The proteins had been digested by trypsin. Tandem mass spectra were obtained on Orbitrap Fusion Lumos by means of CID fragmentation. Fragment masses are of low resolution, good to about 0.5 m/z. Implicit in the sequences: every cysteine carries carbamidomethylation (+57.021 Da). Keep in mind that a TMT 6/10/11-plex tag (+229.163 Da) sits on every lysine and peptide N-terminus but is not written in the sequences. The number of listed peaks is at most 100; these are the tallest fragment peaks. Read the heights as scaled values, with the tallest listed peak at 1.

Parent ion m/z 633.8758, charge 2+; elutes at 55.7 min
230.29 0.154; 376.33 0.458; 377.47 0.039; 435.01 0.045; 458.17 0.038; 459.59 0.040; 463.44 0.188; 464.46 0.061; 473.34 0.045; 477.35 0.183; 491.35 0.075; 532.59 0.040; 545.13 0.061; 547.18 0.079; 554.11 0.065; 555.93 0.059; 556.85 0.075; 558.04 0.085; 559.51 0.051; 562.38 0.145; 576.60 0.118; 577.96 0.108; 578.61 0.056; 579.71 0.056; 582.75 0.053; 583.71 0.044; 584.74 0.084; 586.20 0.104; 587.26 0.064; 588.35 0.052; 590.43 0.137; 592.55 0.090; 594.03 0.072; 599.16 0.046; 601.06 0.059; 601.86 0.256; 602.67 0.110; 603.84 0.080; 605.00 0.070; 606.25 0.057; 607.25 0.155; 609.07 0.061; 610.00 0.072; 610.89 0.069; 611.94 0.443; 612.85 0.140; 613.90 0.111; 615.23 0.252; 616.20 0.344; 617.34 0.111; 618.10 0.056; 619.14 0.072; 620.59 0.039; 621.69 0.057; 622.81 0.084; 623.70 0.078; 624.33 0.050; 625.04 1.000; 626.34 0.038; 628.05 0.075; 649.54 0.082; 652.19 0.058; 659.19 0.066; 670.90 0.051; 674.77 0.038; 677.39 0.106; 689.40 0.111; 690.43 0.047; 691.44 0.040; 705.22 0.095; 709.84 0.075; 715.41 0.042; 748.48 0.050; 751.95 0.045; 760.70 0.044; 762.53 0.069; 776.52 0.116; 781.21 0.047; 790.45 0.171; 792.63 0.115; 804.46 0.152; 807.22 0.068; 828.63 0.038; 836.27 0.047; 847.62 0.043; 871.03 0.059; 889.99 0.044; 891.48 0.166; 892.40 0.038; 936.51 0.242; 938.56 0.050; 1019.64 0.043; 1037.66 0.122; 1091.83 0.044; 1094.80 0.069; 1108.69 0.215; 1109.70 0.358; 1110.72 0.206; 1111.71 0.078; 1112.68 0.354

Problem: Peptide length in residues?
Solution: 7 residues long.

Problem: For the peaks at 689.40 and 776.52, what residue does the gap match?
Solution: Delta = 87.12; match: serine (S) (residue mass 87.03).

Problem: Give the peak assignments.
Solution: 376.33 = y1, 477.35 = y2, 590.43 = y3, 689.40 = y4, 776.52 = y5, 936.51 = y6, 491.35 = b2, 677.39 = b4, 790.45 = b5, 891.48 = b6, 473.34 = b2-18, 625.04 = precursor-18(2+), 377.47 = y1 iso1, 690.43 = y4 iso1, 892.40 = b6 iso1

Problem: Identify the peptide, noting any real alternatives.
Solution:
#1 TCSVLTK, 0.99

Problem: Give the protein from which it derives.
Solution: Zinc finger protein 195 (ZNF195, O14628), residues 311 to 317.